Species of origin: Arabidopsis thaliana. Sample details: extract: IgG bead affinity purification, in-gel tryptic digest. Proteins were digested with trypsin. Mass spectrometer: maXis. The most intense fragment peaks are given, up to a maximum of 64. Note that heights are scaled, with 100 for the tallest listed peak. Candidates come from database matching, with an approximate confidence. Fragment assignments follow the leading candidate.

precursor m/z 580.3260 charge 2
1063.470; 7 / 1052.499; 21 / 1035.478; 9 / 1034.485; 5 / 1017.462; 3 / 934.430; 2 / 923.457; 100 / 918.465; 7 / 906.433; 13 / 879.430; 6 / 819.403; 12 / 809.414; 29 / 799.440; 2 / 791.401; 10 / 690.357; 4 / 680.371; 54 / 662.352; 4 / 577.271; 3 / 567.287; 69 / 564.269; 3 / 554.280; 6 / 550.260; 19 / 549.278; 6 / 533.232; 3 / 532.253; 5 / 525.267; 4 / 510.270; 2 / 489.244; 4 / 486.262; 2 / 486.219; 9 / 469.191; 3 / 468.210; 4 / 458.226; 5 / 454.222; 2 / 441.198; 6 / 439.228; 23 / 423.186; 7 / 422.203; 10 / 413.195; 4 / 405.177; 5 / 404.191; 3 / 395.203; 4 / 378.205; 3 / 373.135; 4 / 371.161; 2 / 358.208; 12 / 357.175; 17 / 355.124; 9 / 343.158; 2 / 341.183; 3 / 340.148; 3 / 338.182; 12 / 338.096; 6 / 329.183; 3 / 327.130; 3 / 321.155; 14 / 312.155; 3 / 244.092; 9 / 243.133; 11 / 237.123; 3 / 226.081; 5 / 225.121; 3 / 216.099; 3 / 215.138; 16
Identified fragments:
- 358.21: y3 +PNK
- 918.47: y8
- 341.18: y3-NH3
- 525.27: b5-NH3
Top hit: LKADNIFPNK
Reliability: 60%
Measured neutral mass: 1158.637 Da